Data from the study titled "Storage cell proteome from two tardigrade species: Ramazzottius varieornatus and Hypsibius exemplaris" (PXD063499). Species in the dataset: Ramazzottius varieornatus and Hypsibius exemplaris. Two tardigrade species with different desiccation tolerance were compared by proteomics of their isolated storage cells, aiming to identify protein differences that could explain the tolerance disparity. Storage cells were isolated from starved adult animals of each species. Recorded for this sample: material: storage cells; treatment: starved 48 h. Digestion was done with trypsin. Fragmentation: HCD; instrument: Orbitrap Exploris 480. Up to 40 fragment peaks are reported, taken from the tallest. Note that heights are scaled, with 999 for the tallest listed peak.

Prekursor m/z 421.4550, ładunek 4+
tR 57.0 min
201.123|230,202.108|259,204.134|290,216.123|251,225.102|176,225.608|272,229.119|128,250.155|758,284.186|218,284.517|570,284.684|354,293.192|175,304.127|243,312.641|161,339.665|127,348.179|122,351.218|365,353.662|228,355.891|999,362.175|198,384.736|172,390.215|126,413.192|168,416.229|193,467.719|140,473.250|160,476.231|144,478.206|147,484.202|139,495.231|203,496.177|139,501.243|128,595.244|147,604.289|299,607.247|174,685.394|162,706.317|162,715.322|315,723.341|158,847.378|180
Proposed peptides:
1) KNDHEVLDQMT[-18.0106]WGK: fairly high
Bond coverage: 9 of 13
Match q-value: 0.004
Protein's organism: Ramazzottius varieornatus
Measured neutral mass: 1681.791 Da
Explained peaks: 204.134 is y2 | 304.127 is b5-NH3 2+ | 312.641 is b5 2+ | 353.662 is b6-NH3 2+ | 362.175 is b6 2+ | 390.215 is y3 | 467.719 is b8-NH3 2+ | 473.250 is y4 | 476.231 is b8 2+ | 478.206 is b4-NH3 | 495.231 is b4 | 496.177 is internal NDHE | 604.289 is y5 | 607.247 is b5-NH3 | 706.317 is b6-NH3 | 715.322 is y6-NH3 | 723.341 is b6 | 847.378 is y7